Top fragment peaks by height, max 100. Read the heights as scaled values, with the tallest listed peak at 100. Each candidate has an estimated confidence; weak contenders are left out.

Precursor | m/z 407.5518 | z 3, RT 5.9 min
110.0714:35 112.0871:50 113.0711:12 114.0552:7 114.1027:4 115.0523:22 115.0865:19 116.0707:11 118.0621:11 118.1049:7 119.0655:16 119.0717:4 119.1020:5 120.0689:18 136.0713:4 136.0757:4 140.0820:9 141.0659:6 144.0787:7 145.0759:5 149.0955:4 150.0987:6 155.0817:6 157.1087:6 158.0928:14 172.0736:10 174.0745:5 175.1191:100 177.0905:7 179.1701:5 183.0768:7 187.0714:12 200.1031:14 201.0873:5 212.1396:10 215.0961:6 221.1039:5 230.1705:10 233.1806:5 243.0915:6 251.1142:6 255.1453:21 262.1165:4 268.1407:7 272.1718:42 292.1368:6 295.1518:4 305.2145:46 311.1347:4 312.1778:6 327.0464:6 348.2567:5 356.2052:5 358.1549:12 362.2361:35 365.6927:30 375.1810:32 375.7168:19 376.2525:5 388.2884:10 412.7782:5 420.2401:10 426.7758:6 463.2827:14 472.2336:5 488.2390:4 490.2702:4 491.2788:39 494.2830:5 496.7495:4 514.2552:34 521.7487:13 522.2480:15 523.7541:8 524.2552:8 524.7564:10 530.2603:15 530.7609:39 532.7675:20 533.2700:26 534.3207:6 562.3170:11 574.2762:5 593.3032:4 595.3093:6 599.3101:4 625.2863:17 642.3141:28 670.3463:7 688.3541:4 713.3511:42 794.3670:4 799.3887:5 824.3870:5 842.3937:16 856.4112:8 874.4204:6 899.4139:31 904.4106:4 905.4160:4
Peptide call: [+304.2071]-GEAQRCPR, secure, 99%
Theoretical neutral mass: 1219.6416 Da
Matched intensity: 44%
Precursor neutral mass: 1219.634 Da
Fragment annotation: 112.0871 [imm(R-17)], 157.1087 [y1-18], 158.0928 [y1-17], 175.1191 [y1], 255.1453 [y2-17], 272.1718 [y2], 305.2145 [tag ion], 356.2052 [int(AQR)], 358.1549 [y3-17], 362.2361 [b1], 365.6927 [y6^2], 375.1810 [y3], 463.2827 [a2], 491.2788 [b2], 514.2552 [y4-17], 534.3207 [a3], 562.3170 [b3], 642.3141 [y5-17], 713.3511 [y6-17], 842.3937 [y7-17]

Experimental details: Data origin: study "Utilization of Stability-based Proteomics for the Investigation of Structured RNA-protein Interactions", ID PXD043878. Species of origin: Homo sapiens. Sample conditions: strain: LNCaP; material: nuclear lysate. The enzyme used for digestion was trypsin. Recorded with HCD fragmentation (instrument: Orbitrap Exploris 480).